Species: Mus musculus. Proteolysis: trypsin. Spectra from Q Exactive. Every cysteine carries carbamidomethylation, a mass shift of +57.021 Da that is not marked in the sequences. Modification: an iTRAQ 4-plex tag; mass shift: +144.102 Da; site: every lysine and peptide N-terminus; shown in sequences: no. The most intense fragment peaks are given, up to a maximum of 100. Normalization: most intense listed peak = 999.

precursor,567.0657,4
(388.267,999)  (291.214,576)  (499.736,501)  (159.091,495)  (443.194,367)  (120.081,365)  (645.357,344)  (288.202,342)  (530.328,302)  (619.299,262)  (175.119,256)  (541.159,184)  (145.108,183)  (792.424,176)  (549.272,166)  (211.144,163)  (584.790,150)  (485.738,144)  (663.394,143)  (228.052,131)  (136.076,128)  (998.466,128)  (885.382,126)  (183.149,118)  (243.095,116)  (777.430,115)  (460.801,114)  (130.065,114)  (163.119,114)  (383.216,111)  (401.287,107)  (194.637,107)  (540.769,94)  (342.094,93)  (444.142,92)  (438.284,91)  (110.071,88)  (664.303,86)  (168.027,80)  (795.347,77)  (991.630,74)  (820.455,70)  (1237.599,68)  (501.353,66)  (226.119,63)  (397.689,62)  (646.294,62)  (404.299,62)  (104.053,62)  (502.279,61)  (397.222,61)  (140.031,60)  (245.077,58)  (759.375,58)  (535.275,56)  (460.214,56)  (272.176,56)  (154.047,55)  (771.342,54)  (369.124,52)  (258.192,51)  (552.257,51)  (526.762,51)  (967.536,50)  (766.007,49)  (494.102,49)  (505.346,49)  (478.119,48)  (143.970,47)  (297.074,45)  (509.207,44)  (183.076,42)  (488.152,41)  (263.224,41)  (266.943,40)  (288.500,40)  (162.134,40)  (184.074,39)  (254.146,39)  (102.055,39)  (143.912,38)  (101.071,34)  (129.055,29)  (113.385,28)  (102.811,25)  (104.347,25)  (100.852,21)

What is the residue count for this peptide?
The peptide has 17 residues.

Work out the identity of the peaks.
Imm-M 104.053
Imm-H 110.071
intact tag 145.108
Imm-W 159.091
int LP-CO 183.149
y2 2+ 194.637
int LP 211.144
y1 291.214
b2 383.216
y2 388.267
int PLW 397.222
b6 2+ 443.194
b7 2+ 499.736
y3 501.353
b8 2+ 549.272
b9 2+ 584.790
b10-H2O 2+ 619.299
b5 771.342
b6 885.382
b7 998.466
b10-H2O 1237.599

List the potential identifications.
THPMCNLVASLPLWLPK
Match confidence: confident, 99%

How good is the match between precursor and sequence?
m/z calculated: 567.0677. Resulting error: -3.5 ppm.

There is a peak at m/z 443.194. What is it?
m/z 443.194 = b6 2+; the first 6 residues (THPMCN), charge 2+.

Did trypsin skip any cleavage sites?
No missed sites.